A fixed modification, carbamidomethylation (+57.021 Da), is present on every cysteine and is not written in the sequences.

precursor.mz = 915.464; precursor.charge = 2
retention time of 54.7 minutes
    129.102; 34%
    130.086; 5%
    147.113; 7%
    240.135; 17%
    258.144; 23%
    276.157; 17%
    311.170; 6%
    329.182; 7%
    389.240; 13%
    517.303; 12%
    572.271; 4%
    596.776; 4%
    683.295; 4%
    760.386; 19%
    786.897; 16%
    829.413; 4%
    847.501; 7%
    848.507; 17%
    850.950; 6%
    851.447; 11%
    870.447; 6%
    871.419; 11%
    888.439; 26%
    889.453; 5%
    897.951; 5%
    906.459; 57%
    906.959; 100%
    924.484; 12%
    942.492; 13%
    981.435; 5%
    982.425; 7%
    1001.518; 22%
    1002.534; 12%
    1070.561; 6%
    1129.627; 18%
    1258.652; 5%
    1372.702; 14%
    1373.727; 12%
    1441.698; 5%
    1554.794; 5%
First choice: EKAENEKIQNEQLEK
Est. probability: 99%
PTMs: none | Matched intensity: 87% | Taxon: Homo sapiens
Labelled peaks:
| m/z | ion |
|---|---|
| 147.113 | y(1) |
| 276.157 | y(2) |
| 389.240 | y(3) |
| 517.303 | y(4) |
| 760.386 | y(6) |
| 888.439 | y(7) |
| 1001.518 | y(8) |
| 1129.627 | y(9) |
| 1258.652 | y(10) |
| 1372.702 | y(11) |
| 786.897 | y(13)++ |
| 850.950 | y(14)++ |
| 258.144 | b(2) |
| 329.182 | b(3) |
| 572.271 | b(5) |
| 829.413 | b(7) |
| 942.492 | b(8) |
| 1070.561 | b(9) |
| 1441.698 | b(12) |
| 1554.794 | b(13) |
| 129.102 | y(1)-H2O |
| 130.086 | y(1)-NH3 |
| 870.447 | y(7)-H2O |
| 871.419 | y(7)-NH3 |
| 240.135 | b(2)-H2O |
| 311.170 | b(3)-H2O |
| 683.295 | b(6)-H2O |
| 924.484 | b(8)-H2O |
| 906.459 | precursor-H2O++ |
| 906.959 | precursor-NH3++ |
| 851.447 | y(14)++ isotope |

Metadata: Sampled organism(s): Homo sapiens. Sample conditions: material: cell line; strain: PEO4. Enzyme: trypsin. Note that fragmentation was by HCD.